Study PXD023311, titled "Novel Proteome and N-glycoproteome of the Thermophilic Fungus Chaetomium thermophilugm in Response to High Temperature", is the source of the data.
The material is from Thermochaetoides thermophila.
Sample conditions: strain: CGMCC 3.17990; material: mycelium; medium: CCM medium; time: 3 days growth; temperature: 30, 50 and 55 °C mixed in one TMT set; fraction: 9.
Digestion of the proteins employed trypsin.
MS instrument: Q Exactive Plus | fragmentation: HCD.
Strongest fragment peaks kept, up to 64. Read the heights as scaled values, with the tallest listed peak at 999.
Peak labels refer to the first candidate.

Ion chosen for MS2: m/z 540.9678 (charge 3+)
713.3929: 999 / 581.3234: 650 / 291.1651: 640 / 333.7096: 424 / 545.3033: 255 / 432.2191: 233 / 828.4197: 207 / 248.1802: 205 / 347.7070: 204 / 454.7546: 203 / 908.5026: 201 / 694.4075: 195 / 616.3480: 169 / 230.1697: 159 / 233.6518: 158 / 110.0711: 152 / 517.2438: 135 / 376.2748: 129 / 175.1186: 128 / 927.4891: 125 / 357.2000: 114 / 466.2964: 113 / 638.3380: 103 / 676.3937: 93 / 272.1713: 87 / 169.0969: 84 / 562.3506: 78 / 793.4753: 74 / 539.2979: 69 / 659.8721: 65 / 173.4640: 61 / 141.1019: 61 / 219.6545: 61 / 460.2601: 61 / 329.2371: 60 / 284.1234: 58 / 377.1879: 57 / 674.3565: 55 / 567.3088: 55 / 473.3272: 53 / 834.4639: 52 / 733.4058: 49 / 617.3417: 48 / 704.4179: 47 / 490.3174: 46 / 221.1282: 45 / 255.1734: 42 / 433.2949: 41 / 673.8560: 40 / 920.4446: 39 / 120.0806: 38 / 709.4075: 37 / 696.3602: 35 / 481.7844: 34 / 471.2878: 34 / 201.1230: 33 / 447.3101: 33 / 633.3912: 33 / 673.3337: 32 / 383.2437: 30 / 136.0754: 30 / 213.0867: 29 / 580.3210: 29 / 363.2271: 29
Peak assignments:
mz,ion
110.0711,imm(H)
141.1019,int(PA-CO)
169.0969,int(PA)
175.1186,y1
213.0867,int(DP)
230.1697,whole tag
233.6518,b2++
284.1234,int(DPA)
291.1651,b3++
329.2371,b1
347.7070,b4++
357.2000,y7++
432.2191,y4
454.7546,b6++
466.2964,b2
545.3033,y5
581.3234,b3
676.3937,b4-H2O
694.4075,b4
696.3602,y7-NH3
713.3929,y7
793.4753,b5
828.4197,y8
908.5026,b6
927.4891,y9
Rank 1: (tmt)-VHDIVDPALGAER
Reliability: 99%
Other contenders: -
Formula: C68[13C]4H118N19[15N]O22; Precursor mass error: -1.1 ppm; Bonds covered: 9 of 12; Taxon: Chaetomium thermophilum; Neutral mass: 1619.882 Da; Order not fixed by the main ion series: P7-A8, G10-E12